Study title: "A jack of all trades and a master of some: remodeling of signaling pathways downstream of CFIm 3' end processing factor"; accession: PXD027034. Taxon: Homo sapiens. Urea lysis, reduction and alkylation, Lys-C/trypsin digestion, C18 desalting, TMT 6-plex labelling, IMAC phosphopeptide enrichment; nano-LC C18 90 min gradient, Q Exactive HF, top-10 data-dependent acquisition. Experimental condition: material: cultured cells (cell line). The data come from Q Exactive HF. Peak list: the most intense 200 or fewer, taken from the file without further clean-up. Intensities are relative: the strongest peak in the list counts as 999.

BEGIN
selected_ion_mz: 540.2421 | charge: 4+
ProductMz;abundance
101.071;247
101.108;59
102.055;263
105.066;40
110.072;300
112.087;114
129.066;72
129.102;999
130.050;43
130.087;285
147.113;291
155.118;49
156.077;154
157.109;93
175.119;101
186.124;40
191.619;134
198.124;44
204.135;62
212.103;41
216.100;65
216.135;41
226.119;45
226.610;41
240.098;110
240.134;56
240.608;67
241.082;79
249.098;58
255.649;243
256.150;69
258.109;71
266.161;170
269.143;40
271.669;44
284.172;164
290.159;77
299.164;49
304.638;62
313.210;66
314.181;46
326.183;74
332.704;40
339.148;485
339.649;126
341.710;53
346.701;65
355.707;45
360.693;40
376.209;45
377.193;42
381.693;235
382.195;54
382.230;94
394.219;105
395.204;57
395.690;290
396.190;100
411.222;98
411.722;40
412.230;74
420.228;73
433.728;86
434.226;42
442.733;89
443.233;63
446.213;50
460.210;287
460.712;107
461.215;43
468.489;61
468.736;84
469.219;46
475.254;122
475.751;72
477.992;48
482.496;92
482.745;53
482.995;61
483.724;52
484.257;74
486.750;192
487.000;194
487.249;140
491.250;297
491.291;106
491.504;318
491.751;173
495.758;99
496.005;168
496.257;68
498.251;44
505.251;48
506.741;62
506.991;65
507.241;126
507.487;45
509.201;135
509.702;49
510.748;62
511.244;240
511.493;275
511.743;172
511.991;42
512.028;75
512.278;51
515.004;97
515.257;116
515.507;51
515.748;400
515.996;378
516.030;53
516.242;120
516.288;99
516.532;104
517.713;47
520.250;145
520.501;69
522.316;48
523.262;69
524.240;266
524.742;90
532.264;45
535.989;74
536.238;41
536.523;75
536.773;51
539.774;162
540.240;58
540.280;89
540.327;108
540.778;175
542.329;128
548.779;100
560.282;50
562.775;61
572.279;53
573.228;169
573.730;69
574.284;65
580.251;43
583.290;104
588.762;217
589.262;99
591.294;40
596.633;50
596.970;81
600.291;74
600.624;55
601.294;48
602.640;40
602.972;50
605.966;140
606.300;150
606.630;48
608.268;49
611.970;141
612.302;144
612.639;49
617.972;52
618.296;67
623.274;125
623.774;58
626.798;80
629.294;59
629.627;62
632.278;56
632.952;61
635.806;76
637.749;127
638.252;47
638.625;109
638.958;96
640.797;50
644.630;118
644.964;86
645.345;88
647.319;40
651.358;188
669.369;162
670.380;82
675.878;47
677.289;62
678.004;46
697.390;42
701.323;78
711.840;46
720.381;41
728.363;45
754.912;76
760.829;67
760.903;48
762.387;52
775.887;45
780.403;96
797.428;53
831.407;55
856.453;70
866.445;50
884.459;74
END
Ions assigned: y1 at 147.11, y2 at 284.17, y3 at 412.23, y5 at 669.37, y6 at 797.43, y7 at 884.46, y7^2 at 442.73, y10^2 at 635.81, b2 at 313.21, b2^2 at 157.11, b3^2 at 240.61, b4 at 608.27, b4^2 at 304.64, b7^2 at 509.20, b8^2 at 573.23, b9^2 at 637.75, y1-H2O at 129.10, y1-NH3 at 130.09, y2-H2O at 266.16, y3-H2O at 394.22, y3-NH3 at 395.20, y4-H2O at 522.32, y5-H2O at 651.36, y5-H2O^2 at 326.18, y6-NH3 at 780.40, y7-H2O at 866.45, y7-H2O^2 at 433.73, y8-H2O^2 at 498.25, y9-NH3^2 at 562.78, y10-H2O^2 at 626.80, b3-H3PO4 at 382.23, b3-H3PO4^2 at 191.62, b4-H3PO4^2 at 255.65, b5-H3PO4 at 677.29, b5-H3PO4^2 at 339.15, b6-H3PO4^2 at 395.69, b7-H3PO4^2 at 460.21, b8-H3PO4^2 at 524.24, b9-H3PO4^2 at 588.76, b10-H3PO4^2 at 632.28, b12-H3PO4^2 at 760.83, parent-H3PO4^4 at 515.75, parent-NH3^4 at 535.99, parent^4 at 540.24, EKQH internal at 523.26, Imm-Q at 101.07, Imm-K at 101.11, Imm-E at 102.06, Imm-H at 110.07, Imm-R-NH3 at 112.09, b4-H3PO4^2 M+1 at 256.15, b5-H3PO4^2 M+1 at 339.65, b6-H3PO4^2 M+1 at 396.19, y7-H2O^2 M+1 at 434.23, y7^2 M+1 at 443.23, b7-H3PO4^2 M+1 at 460.71, b7-H3PO4^2 M+2 at 461.22, b7^2 M+1 at 509.70, parent-H3PO4^4 M+1 at 516.00, parent-H3PO4^4 M+2 at 516.24, b8-H3PO4^2 M+1 at 524.74, parent-NH3^4 M+1 at 536.24, b8^2 M+1 at 573.73, b9-H3PO4^2 M+1 at 589.26, b9^2 M+1 at 638.25, y5 M+1 at 670.38
Proposed sequence: RRS[Phospho]QS[Phospho]IEQESQEKQHK
Est. probability: 0.99
Formula: C80H138N30O36P2
Calculated mass: 2156.9365 Da
Precursor mass error: +1.3 ppm
Matched intensity: 46%
Observed mass: 2156.939 Da
Order not fixed by the main ion series: S5-I6, E12-K13